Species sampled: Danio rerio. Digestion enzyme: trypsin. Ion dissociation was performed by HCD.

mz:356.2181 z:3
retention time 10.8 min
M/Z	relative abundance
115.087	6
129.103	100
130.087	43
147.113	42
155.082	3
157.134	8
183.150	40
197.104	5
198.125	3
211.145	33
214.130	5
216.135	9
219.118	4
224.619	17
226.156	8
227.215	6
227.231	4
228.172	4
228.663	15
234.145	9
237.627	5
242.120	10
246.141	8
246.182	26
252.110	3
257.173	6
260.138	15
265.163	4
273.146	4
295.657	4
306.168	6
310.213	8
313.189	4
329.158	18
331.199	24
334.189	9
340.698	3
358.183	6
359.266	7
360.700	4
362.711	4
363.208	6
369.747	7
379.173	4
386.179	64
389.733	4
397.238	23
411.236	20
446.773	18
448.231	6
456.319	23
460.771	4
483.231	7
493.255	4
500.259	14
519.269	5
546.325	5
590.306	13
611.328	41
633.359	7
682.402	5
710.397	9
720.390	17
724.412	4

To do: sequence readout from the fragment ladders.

Precursor neutral mass is 1065.632 Da (m/z 356.2181, charge state 3+).

y ladder from the C-terminus, baseline water + proton = 19.018:
y1 147.113: +128.095 = K
y2 246.182: +99.069 = V
y3 359.266: +113.084 = L/I
y4 456.319: +97.053 = P
Delta mass, final y ion to intact peptide (MH+): 610.32 = a gap, left open

From the N-terminus, the b series, with one proton (1.007) as its origin:
b2 214.130: +213.123 = a gap that fits G + R, or N + V (order open)
b3 329.158: +115.028 = D
b4 386.179: +57.021 = G
b5 483.231: +97.052 = P
b6 611.328: +128.097 = K

That gives [213.123]DGPKPLVK; these steps do not settle the rest. L = Leu or Ile.

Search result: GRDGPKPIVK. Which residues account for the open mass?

GR accounts for the 213.123 gap (calc. 213.123).
Whole peptide: calculated 1065.629 Da, measured 1065.632.

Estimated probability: 0.99
Matched peaks: y_1+ +K = 147.113 | y_2+ +V = 246.182 | y_3+ +I = 359.266 | y_4+ +P = 456.319 | y_4++ = 228.663 | y_7++ +GPK = 369.747 | b_2+ +GR = 214.130 | b_3+ +D = 329.158 | b_4+ +G = 386.179 | b_5+ +P = 483.231 | b_5++ = 242.120 | b_6+ +K = 611.328 | b_6++ = 306.168 | b_8++ +PI = 411.236 | b_9++ +V = 460.771 | y_1-H2O+ = 129.103 | y_1-NH3+ = 130.087 | y_2-H2O+ = 228.172 | b_2-NH3+ = 197.104 | a_4+ = 358.183 | int(GP) = 155.082 | int(PI-CO) = 183.150 | int(PI) = 211.145 | int(PK) = 226.156 | int(PIV) = 310.213